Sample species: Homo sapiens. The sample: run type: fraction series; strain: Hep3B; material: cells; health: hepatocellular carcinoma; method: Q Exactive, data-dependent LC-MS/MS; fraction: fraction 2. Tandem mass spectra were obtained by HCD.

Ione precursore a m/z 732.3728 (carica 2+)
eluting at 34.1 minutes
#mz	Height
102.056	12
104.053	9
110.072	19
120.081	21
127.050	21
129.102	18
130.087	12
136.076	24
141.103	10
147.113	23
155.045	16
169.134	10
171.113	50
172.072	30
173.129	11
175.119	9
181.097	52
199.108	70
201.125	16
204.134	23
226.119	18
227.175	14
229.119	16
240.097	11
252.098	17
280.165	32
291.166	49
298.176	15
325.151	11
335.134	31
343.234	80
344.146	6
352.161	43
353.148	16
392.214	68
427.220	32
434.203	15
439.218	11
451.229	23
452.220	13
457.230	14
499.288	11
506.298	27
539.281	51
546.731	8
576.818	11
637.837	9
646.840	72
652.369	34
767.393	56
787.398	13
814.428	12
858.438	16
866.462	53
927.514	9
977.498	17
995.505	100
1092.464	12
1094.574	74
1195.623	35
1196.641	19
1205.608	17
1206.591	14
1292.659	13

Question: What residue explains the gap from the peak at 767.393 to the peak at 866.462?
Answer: Peak-to-peak difference 99.069; matches valine (V), residue mass 99.068.

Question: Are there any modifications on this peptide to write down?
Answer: None to report.

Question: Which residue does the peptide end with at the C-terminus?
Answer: Glycine [G].

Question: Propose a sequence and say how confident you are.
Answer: GNPTVEVDLFTSKG
P(correct): 99%

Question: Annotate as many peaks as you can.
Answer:
102.056	imm. E
120.081	imm. F
155.045	b2-17
171.113	int. PT-28
172.072	b2
173.129	int. TV-28
181.097	int. PT-18
199.108	int. PT
201.125	int. TV
204.134	y2
229.119	int. VE
252.098	b3-17
280.165	int. PTV-18
291.166	y3
298.176	int. PTV
344.146	int. EVD
352.161	b4-18
353.148	b4-17
392.214	y4
427.220	int. PTVE
451.229	b5-18
457.230	int. EVDL
539.281	y5
637.837	y12-18^2+
646.840	y12^2+
652.369	y6
767.393	y7
866.462	y8
977.498	y9-18
995.505	y9
1094.574	y10
1195.623	y11

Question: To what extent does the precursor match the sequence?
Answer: That is an error of +0.5 ppm, since the calculated m/z is 732.3725.